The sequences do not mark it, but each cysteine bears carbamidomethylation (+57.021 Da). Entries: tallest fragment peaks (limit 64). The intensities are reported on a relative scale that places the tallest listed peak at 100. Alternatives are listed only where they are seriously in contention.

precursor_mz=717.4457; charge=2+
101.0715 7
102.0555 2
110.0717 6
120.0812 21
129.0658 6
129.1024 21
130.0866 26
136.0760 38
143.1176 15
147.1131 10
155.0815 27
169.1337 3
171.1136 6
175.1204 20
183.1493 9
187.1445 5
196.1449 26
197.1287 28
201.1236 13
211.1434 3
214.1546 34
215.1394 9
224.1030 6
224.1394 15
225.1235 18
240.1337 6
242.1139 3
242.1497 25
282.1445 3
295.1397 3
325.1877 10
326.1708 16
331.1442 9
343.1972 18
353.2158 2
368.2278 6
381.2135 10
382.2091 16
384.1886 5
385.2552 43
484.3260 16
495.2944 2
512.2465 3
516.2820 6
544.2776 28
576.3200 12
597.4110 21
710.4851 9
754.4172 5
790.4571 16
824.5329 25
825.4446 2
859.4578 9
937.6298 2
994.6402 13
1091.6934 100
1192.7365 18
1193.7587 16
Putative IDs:
- QLTPGLNLLVPLR (99%)
Mods: none
Precursor mass error: +0.2 ppm
Matched intensity: 63%
Bond coverage: 10 of 12
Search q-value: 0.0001
Precursor neutral mass: 1432.877 Da
Stretches of unproven order: Q1-L2, P11-L12
Annotated peaks: 1091.6934 is y10; 385.2552 is y3; 214.1546 is a2; 197.1287 is int. VP; 155.0815 is int. PG; 242.1497 is b2; 824.5329 is y7; 597.4110 is y5; 175.1204 is y1; 1192.7365 is y11; 225.1235 is b2-17; 343.1972 is b3; 484.3260 is y4; 326.1708 is b3-17; 382.2091 is int. PGLN; 143.1176 is int. GL-28; 224.1394 is b2-18; 994.6402 is y9; 325.1877 is b3-18; 710.4851 is y6; 183.1493 is int. PL-28; 215.1394 is int. LT; 101.0715 is a1; 171.1136 is int. GL; 368.2278 is y3-17; 187.1445 is int. LT-28; 169.1337 is int. VP-28; 211.1434 is int. PL; 937.6298 is y8; 495.2944 is int. PGLNL

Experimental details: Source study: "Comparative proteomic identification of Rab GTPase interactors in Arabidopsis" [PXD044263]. The origin of the sample is Arabidopsis thaliana. The sample: strain: Col-0; material: roots; treatment: naphthyl acetic acid; dose: 5 µM; time: 3 days after treatment (17 days growth); medium: 0.3x Murashige and Skoog, 1% sucrose, liquid; extract: anti-GFP co-immunoprecipitation of crosslinked microsomes. For digestion, trypsin was used. The instrument used was Q Exactive.